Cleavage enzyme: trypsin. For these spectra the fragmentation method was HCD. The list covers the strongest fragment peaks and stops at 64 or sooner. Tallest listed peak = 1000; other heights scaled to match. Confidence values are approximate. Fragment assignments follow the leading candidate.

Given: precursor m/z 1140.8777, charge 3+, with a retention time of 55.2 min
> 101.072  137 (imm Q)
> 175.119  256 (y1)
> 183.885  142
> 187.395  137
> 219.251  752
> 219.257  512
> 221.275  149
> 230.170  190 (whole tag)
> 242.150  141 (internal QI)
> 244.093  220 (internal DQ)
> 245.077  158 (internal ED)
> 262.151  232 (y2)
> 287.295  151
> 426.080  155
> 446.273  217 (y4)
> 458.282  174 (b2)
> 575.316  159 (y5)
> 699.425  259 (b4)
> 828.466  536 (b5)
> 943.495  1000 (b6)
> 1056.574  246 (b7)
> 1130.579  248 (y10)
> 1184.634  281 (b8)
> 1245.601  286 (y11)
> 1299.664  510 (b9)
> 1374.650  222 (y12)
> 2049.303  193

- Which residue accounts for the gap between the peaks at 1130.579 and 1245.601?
  It works out to 115.022, which fits aspartate (D) (residue mass 115.027).

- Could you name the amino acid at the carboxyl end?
  Arginine, R.

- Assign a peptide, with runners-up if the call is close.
  1. (+229.16)-IDQIEDLQDQLEDMMEDANEIQEALSR	99%